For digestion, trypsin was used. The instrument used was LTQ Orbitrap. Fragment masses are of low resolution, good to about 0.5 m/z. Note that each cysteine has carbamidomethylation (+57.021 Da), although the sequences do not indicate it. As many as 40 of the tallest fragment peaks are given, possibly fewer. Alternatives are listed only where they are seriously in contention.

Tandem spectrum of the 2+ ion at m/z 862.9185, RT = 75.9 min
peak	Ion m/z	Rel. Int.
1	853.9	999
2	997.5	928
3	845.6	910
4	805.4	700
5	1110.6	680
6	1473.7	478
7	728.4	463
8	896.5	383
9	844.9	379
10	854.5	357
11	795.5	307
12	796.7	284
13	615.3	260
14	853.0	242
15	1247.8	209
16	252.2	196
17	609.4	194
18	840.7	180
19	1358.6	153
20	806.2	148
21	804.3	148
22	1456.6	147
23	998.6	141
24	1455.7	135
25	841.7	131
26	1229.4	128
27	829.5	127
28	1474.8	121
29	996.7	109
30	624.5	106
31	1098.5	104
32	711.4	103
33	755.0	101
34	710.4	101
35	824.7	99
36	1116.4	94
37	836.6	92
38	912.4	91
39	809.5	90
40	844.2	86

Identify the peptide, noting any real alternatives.
1. DTFNHLTTWLEDAR[+6.0201]	near certain

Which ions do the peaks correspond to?
* 252.2 = y(2)
* 609.4 = y(5)
* 795.5 = y(6)
* 896.5 = y(7)
* 997.5 = y(8)
* 1110.6 = y(9)
* 1247.8 = y(10)
* 624.5 = y(10)++
* 755.0 = y(12)++
* 805.4 = y(13)++
* 615.3 = b(5)
* 728.4 = b(6)
* 829.5 = b(7)
* 1116.4 = b(9)
* 1358.6 = b(11)
* 1473.7 = b(12)
* 710.4 = b(6)-H2O
* 711.4 = b(6)-NH3
* 912.4 = b(8)-H2O
* 1098.5 = b(9)-H2O
* 1455.7 = b(12)-H2O
* 853.9 = prec-H2O++
* 998.6 = y(8) isotope
* 1474.8 = b(12) isotope

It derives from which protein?
Ras-related protein Rab-2A (Rab2a, P53994), residues 92 to 105.

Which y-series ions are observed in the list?
y2, y5, y6, y7, y8, y9, y10, y12 and y13.

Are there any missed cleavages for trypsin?
The peptide contains none.